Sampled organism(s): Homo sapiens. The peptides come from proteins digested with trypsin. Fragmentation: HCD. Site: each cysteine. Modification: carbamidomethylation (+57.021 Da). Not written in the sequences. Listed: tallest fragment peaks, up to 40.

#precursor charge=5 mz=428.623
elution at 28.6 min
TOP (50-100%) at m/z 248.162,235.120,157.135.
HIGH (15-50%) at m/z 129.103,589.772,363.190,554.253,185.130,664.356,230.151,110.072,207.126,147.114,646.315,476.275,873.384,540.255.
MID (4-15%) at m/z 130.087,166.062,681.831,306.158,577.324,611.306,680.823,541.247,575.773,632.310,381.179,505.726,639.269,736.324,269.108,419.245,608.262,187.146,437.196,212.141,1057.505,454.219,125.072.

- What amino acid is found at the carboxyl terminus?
  The residue is lysine (K).

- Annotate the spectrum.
    110.072 imm H
  129.103 y1-H2O
  130.087 y1-NH3
  147.114 y1
  157.135 a2
  185.130 b2
  207.126 PH-CO internal
  230.151 y2-H2O
  235.120 PH internal
  248.162 y2
  269.108 HM internal
  306.158 APH internal
  363.190 y3
  419.245 b4
  437.196 APHM internal
  476.275 y4
  577.324 y5
  608.262 PHMQN internal
  646.315 b12 2+
  664.356 y6
  681.831 b13 2+
  1057.505 b10

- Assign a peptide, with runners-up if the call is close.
  LAPHMQNAGHPHALSTLDTK
Confidence: confident